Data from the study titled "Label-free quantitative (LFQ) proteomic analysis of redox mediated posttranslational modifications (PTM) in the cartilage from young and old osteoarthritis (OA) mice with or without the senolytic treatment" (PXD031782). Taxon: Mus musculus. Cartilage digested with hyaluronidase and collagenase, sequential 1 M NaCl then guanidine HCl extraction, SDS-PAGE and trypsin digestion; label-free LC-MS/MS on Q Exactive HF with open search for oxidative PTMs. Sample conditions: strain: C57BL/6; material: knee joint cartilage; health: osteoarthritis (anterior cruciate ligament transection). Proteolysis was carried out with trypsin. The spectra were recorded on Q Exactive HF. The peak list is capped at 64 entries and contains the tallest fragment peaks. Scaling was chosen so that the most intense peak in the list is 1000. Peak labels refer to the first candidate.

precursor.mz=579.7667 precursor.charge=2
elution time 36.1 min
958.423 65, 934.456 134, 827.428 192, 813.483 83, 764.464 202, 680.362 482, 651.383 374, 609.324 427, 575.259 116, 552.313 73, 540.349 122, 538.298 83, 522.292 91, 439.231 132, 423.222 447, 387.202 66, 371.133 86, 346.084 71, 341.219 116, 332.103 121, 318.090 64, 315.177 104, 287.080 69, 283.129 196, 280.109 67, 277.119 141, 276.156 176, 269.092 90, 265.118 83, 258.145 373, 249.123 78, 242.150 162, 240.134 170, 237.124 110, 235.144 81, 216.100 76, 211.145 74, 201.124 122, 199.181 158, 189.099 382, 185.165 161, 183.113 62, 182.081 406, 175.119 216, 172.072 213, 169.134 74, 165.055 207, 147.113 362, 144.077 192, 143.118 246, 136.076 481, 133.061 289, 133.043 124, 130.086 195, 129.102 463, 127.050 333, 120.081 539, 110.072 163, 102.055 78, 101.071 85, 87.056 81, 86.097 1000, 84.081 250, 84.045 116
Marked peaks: [(147.113, "y1"), (276.156, "y2"), (423.222, "y3"), (522.292, "y4"), (609.324, "y5"), (680.362, "y6"), (827.428, "y7"), (172.072, "b1"), (332.103, "b2"), (129.102, "y1-H2O"), (130.086, "y1-NH3"), (258.145, "y2-H2O"), (144.077, "a1"), (84.045, "immonium E-H2O"), (84.081, "immonium K-NH3"), (87.056, "immonium N"), (102.055, "immonium E"), (120.081, "immonium F"), (133.043, "immonium C(cam)")]
Best hit: [Carbamidomethyl]-NC[Carbamidomethyl]FASVFEK
Est. probability: 0.90
Elemental formula: C51H75N13O16S
Calculated mass: 1157.5175 Da
Error: +1.1 ppm
Intensity explained: 39%
Protein: Actin-related protein 2/3 complex subunit 2 (Arpc2, Q9CVB6)
Location: 119-127
Species: Mus musculus
Precursor neutral mass: 1157.519 Da